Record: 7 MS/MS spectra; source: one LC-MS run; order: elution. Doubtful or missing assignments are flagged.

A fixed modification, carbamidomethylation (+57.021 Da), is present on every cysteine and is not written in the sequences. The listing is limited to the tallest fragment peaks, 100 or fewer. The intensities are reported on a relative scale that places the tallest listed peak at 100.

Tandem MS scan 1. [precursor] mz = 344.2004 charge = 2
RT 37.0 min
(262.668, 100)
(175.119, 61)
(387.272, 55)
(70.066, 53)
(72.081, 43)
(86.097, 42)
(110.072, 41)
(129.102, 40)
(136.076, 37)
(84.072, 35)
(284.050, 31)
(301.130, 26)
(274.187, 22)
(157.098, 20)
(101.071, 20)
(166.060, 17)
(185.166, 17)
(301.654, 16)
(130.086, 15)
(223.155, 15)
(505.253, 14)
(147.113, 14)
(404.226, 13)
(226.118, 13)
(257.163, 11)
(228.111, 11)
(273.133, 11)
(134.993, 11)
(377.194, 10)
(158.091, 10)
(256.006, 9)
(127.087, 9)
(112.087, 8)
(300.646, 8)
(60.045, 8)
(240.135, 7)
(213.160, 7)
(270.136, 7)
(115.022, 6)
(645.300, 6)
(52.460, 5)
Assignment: none found

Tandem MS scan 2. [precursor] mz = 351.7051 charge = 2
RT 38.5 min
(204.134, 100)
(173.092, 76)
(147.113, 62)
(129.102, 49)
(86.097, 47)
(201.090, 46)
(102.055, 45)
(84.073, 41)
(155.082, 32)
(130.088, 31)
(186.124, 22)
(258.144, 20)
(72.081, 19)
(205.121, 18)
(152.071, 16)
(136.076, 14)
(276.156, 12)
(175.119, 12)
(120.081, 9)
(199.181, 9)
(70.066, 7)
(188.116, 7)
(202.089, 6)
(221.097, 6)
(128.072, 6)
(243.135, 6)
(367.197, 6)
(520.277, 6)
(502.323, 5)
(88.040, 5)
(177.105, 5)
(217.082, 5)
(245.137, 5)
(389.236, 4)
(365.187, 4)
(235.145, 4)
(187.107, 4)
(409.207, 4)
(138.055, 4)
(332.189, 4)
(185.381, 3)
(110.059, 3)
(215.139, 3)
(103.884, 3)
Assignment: no peptide assigned

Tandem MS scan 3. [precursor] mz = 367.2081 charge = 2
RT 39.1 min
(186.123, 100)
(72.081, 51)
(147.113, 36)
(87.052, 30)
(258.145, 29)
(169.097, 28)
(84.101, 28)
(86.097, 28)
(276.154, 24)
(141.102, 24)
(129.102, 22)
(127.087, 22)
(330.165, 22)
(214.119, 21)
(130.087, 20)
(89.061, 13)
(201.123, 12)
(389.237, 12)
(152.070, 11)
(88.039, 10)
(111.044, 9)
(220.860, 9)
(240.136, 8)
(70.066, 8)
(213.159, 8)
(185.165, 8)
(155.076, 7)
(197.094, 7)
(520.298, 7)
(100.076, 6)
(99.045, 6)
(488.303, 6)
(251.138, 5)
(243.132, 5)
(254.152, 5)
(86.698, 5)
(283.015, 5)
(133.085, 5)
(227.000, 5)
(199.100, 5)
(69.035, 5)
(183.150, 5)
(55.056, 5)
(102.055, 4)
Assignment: no confident match

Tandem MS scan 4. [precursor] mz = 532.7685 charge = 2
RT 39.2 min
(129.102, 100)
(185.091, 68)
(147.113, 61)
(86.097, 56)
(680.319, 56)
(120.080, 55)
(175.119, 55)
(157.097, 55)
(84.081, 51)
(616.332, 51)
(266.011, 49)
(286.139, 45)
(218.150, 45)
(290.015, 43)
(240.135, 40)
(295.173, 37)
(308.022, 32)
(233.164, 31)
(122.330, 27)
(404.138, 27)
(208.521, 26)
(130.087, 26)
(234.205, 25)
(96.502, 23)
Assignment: no peptide assigned

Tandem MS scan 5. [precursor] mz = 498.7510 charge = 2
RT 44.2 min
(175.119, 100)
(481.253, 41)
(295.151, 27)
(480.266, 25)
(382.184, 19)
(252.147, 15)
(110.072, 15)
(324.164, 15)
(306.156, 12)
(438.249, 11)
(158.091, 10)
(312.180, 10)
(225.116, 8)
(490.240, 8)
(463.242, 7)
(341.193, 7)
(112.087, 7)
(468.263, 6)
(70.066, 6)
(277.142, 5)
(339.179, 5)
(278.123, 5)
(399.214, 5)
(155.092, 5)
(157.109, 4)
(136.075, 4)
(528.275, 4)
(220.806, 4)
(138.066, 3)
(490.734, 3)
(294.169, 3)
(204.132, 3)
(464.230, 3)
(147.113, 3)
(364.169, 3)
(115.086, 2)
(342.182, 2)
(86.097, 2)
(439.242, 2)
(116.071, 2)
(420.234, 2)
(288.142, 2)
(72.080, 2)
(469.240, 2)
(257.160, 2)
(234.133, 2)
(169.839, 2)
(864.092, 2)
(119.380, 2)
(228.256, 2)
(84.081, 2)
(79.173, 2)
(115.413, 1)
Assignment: RLEEYMR, toss-up
Marked peaks:
* 175.12 = y1
* 306.16 = y2
* 528.28 = b4
* 157.11 = y1-H2O
* 158.09 = y1-NH3
* 490.24 = prec-NH3(2+)
* 86.10 = immonium L/I
* 112.09 = immonium R-NH3
* 136.08 = immonium Y

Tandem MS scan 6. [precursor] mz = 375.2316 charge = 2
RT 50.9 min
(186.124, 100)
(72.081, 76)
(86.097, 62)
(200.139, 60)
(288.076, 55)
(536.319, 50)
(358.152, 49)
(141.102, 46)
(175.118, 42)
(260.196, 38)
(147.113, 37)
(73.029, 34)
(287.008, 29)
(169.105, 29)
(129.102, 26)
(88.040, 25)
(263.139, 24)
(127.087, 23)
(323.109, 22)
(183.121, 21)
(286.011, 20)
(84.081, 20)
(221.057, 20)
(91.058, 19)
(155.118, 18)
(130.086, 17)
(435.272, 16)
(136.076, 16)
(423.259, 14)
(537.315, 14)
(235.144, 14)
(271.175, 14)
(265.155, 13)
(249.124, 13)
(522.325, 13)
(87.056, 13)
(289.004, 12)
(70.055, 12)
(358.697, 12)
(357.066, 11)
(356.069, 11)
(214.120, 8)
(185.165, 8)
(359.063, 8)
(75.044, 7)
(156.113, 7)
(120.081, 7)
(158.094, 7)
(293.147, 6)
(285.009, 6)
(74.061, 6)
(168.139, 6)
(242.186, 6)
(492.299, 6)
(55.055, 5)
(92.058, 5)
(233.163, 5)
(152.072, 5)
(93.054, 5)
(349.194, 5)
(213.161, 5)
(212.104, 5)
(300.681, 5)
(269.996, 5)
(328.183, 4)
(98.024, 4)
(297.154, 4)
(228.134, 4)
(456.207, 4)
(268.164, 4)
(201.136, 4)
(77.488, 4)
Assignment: no confident match

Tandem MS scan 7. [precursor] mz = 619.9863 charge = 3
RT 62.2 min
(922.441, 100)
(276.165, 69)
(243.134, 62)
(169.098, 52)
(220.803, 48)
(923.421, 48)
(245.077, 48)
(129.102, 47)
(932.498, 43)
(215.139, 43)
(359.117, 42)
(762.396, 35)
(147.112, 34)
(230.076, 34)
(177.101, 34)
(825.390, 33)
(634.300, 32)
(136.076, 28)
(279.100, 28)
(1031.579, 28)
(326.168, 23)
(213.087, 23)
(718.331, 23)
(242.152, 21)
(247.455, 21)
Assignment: unassigned

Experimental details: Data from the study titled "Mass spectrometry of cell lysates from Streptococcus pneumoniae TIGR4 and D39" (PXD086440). Organisms in this study: Streptococcus pneumoniae TIGR4 and Streptococcus pneumoniae D39. The digestion used trypsin. Acquisition was done on Q Exactive HF.